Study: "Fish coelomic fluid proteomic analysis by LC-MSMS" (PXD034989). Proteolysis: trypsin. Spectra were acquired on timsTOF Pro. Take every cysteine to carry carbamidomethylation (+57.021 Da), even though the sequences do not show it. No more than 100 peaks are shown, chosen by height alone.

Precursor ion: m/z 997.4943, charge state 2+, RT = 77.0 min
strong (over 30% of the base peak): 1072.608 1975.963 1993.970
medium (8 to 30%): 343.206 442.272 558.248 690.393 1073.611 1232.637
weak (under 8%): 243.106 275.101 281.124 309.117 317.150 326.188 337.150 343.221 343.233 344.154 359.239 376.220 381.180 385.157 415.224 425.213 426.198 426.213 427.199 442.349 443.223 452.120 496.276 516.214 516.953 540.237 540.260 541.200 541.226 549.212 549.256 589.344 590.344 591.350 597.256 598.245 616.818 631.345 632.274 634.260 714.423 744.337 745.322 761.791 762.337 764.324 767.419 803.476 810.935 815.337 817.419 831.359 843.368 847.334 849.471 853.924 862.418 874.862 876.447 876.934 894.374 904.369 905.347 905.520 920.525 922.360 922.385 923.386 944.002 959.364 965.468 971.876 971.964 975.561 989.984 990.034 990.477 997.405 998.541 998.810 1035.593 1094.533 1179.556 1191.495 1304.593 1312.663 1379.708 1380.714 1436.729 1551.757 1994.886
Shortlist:
1) QNTVDGFCPATLTFVPAR (prob. 99%)
Elemental formula: C88H136N24O27S
Calculated monoisotopic mass: 1992.9727 Da
Precursor error: +0.7 ppm
Share of listed intensity explained: 70%
Backbone bonds with an ion: 13 of 17
Fragment ions:
ion	m/z
b2	243.106
y3-NH3	326.188
y3	343.206
b3	344.154
b4-H2O	425.213
b4-NH3	426.198
b4-H2O M+1	426.213
b4-NH3 M+1	427.199
y4	442.272
b4	443.223
b5-H2O	540.237
b5-NH3	541.226
b5	558.248
y5	589.344
b6-H2O	597.256
b6-NH3	598.245
y11++	616.818
internal-PATLTF	631.345
y6	690.393
b7-H2O	744.337
b7-NH3	745.322
b7	762.337
y7	803.476
y15-NH3++	817.419
y16++	876.447
a8	894.374
b8-H2O	904.369
b8-NH3	905.347
b8	922.360
y9	975.561
y10	1072.608
y10 M+1	1073.611
b11	1191.495
y11	1232.637
b12	1304.593
y12	1379.708
y13	1436.729
y14	1551.757
precursor	1993.970